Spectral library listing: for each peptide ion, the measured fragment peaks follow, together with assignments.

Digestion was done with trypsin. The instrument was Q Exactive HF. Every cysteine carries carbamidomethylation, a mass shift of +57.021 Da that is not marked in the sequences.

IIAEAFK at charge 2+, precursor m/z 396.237
70.066	3	?
72.081	5	?
84.081	4	immonium K-NH3
86.097	100	immonium L/I
104.053	1	?
120.081	8	immonium F
129.102	10	y1-H2O
130.065	1	?
130.086	4	y1-NH3
132.081	3	?
136.076	3	?
144.081	1	?
147.113	11	y1
149.071	3	?
157.134	2	IA-CO internal
158.093	1	?
159.091	11	?
170.060	13	?
171.149	1	?
173.092	2	AE-CO internal
175.119	6	?
185.128	3	IA internal
191.117	2	?
199.180	29	a2
201.087	9	AE internal
211.596	1	?
218.100	1	?
225.102	1	?
227.175	5	b2
271.177	1	?
272.124	14	AEA internal
273.105	1	?
276.171	2	y2-H2O
294.181	12	y2
314.171	2	IAE internal
318.110	1	?
359.238	6	?
365.218	9	y3
385.207	2	IAEA internal
391.198	3	?
419.193	1	AEAF internal
474.265	5	?
476.251	1	y4-H2O
494.259	2	y4
565.297	14	y5
605.306	4	?
678.384	4	y6
P(correct): 99%

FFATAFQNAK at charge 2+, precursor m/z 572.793
84.045	3	immonium Q-NH3
84.081	6	immonium K-NH3
86.097	25	?
101.071	4	immonium Q
102.055	2	?
104.053	2	?
110.071	5	?
120.081	100	immonium F
129.102	9	y1-H2O
130.086	5	y1-NH3
136.075	16	?
143.118	3	?
145.097	2	AT-CO internal
147.112	8	y1
155.081	3	AT-H2O internal
156.077	1	?
157.133	3	?
169.133	2	?
171.149	1	?
173.092	4	AT internal
173.128	2	?
175.119	5	?
183.113	2	?
183.149	1	?
185.129	2	?
185.165	2	?
191.117	4	FA-CO internal
197.128	2	?
201.123	3	y2-NH3
213.160	1	?
215.139	1	?
218.150	2	y2
219.112	3	FA internal
226.118	4	ATA-H2O internal
228.133	2	?
237.123	3	?
243.110	2	QN internal
244.130	1	ATA internal
245.075	2	?
267.149	37	a2
276.132	4	FQ internal
295.144	14	b2
302.150	2	FAT-H2O internal
314.142	2	?
315.165	3	y3-NH3
320.160	1	FAT internal
332.193	8	y3
363.202	1	?
366.180	2	b3
390.171	2	?
391.199	2	FATA internal
425.214	2	?
426.195	2	?
442.242	2	y4-H2O
443.224	4	y4-NH3
460.251	4	y4
461.206	2	?
607.319	7	y5
623.330	2	?
678.355	6	y6
779.405	6	y7
832.427	2	y8-H2O
850.441	9	y8
879.422	1	?
P(correct): 99%